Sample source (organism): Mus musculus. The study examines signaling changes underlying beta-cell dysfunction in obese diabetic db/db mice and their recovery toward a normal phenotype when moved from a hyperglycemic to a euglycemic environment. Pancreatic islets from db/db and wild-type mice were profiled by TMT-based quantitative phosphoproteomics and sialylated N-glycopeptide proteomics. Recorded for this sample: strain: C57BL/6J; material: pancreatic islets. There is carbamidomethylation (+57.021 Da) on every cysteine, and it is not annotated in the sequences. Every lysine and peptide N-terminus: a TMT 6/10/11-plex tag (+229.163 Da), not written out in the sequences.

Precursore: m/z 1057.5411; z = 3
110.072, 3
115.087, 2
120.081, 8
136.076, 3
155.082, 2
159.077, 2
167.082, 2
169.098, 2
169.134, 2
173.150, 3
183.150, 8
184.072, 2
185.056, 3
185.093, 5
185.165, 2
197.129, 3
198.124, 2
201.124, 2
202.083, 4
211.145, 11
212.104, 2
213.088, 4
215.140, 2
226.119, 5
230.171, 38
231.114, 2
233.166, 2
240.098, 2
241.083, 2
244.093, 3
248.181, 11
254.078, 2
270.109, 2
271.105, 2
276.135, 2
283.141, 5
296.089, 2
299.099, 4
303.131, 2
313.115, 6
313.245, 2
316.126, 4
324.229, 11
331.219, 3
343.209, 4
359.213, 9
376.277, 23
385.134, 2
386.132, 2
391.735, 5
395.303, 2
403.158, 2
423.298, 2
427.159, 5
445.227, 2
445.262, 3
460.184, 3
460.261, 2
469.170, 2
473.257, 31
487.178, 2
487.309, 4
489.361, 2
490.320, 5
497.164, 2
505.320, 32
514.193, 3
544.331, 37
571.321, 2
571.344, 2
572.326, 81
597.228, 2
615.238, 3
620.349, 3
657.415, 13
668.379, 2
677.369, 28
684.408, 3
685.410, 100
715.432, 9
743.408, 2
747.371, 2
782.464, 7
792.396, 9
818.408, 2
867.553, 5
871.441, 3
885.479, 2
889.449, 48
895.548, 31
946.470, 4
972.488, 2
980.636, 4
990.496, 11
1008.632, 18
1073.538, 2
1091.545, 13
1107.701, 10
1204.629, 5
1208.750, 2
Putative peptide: ENVIPLLVTS(ph)NSDQFLTTPDGDEK - tentative or ENVIPLLVTSNS(ph)DQFLTTPDGDEK - tentative
From protein: Transmembrane anterior posterior transformation protein 1 (Tapt1, Q4VBD2)
Location: 509-532
Protein's organism: Mus musculus
What each peak is (top candidate):
m/z 376.277: y1
m/z 505.320: y2
m/z 620.349: y3
m/z 677.369: y4
m/z 792.396: y5
m/z 889.449: y6
m/z 445.227: y6^2
m/z 990.496: y7
m/z 1091.545: y8
m/z 1204.629: y9
m/z 359.213: b1
m/z 473.257: b2
m/z 572.326: b3
m/z 685.410: b4
m/z 782.464: b5
m/z 895.548: b6
m/z 1008.632: b7
m/z 1107.701: b8
m/z 1208.750: b9
m/z 487.309: y2-H2O
m/z 871.441: y6-H2O
m/z 972.488: y7-H2O
m/z 1073.538: y8-H2O
m/z 668.379: b4-NH3
m/z 331.219: a1
m/z 445.262: a2
m/z 544.331: a3
m/z 657.415: a4
m/z 867.553: a6
m/z 980.636: a7
m/z 183.150: int IP-CO
m/z 184.072: int NS-H2O
m/z 185.093: int PD-CO
m/z 197.129: int LT-H2O
m/z 201.124: int VT
m/z 202.083: int NS
m/z 211.145: int IP
m/z 213.088: int PD
m/z 215.140: int LT
m/z 244.093: int DQ
m/z 270.109: int PDG
m/z 276.135: int QF
m/z 324.229: int IPL
m/z 385.134: int PDGD
m/z 423.298: int VIPL
m/z 120.081: Imm-F
m/z 230.171: cleaved tag